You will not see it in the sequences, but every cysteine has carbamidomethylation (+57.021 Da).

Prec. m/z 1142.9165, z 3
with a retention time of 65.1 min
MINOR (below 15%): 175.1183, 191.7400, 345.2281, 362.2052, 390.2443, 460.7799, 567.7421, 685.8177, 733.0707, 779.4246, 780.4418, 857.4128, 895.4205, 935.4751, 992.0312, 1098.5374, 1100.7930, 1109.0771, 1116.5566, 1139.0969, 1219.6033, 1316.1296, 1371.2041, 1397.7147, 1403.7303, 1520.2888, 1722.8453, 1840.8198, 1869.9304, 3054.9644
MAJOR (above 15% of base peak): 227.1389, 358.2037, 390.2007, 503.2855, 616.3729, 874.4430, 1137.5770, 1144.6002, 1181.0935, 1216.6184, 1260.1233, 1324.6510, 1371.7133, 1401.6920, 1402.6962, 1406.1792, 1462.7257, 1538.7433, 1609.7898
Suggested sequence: [Acetyl]-ALYLLYESASGYALFLAHGIDEIGQNTEAVR
Reliability: 0.75
Other candidates: [Acetyl]-ALYLLYESASGYALFLAHGLDEIGQNTEAVR (0.25)
Leucine and isoleucine cannot be told apart here.
What each peak is (first sequence): 503.29 -> b4 | 390.20 -> b3 | 616.37 -> b5 | 1406.18 -> y26^2 | 1181.09 -> y22^2 | 1324.65 -> y25^2 | 1260.12 -> y24^2 | 1462.73 -> y27^2 | 1216.62 -> y23^2 | 1538.74 -> y14 | 227.14 -> b2 | 1609.79 -> y15 | 1137.58 -> y21^2 | 1402.70 -> y13 iso1 | 1401.69 -> y13 | 874.44 -> y8 | 175.12 -> y1 | 779.42 -> b6 | 1869.93 -> y17 | 362.21 -> a3 | 857.41 -> y8-NH3 | 1722.85 -> y16 | 1116.56 -> y10 | 1098.54 -> y10-H2O | 1316.13 -> y25-NH3^2 | 992.03 -> y18^2 | 935.48 -> y17^2 | 1109.08 -> y20^2 | 345.23 -> y3

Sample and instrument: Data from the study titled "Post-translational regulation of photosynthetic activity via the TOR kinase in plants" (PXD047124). Source species: Nicotiana benthamiana. Sample conditions: material: leaf. The protease used was trypsin. The mass spectrometer used was Q Exactive, with HCD as the fragmentation method.